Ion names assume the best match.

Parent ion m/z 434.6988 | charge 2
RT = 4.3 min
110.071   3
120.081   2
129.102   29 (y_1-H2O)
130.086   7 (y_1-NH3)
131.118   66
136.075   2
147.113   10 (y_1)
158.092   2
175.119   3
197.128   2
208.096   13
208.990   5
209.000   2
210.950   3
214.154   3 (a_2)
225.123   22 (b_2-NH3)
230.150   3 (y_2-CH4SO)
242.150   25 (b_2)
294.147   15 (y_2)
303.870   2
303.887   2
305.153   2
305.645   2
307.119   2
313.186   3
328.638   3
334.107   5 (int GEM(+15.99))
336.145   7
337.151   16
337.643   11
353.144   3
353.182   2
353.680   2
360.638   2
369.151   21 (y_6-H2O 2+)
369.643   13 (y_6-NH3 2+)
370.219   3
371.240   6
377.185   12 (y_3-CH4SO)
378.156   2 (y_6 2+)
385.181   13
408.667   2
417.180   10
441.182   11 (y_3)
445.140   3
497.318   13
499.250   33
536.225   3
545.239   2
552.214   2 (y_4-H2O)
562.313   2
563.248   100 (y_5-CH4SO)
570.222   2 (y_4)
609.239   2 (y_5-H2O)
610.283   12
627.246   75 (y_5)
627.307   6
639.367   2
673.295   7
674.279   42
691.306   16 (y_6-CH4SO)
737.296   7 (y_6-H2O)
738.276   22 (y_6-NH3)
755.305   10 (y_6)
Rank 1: LQGEM(+15.99)M(+15.99)K
P(correct): 0.99
Modified residues: oxidation on M5 and oxidation on M6 | Molecular formula: C34H61N9O13S2 | Monoisotopic mass: 867.3830 Da | Error: +0.0 ppm | Matched intensity: 57% | Backbone bonds with an ion: 6 of 6 | Taxon: Homo sapiens

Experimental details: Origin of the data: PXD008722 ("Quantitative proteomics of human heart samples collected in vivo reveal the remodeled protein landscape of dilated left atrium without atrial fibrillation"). This sample is of Homo sapiens origin. Sample conditions: material: right atrium biopsy; clinical group: mitral valve regurgitation; fraction: 9. Enzyme: trypsin. The mass spectrometer used was Q Exactive, with HCD as the fragmentation method.